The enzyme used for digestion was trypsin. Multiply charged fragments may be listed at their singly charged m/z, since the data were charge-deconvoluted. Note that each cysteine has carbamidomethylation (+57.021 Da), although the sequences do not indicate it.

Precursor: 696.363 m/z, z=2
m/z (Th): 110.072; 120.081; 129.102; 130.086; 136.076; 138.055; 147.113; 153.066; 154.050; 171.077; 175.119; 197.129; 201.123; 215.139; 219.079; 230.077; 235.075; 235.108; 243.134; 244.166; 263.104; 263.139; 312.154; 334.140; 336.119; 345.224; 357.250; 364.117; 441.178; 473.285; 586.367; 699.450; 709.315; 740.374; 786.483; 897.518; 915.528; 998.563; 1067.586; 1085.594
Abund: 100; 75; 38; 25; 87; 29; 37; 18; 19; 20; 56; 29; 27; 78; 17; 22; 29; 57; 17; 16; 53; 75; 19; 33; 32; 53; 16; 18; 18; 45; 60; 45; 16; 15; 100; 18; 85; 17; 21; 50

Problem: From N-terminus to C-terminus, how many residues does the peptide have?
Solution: The peptide has 12 residues.

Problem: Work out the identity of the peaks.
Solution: y1 (175.119); y3 (345.224); y4 (473.285); y5 (586.367); y6 (699.450); y7 (786.483); y8 (915.528); b2 (243.134); y8-H2O (897.518); y9-CH4SO (998.563); y10-CH4SO (1085.594); b3-H2O (312.154); a2 (215.139); internal SM(+15.99)E (364.117)

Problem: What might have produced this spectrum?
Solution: ELSM(+15.99)ESLLQGLR - secure

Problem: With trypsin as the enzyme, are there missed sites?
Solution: Count: 0.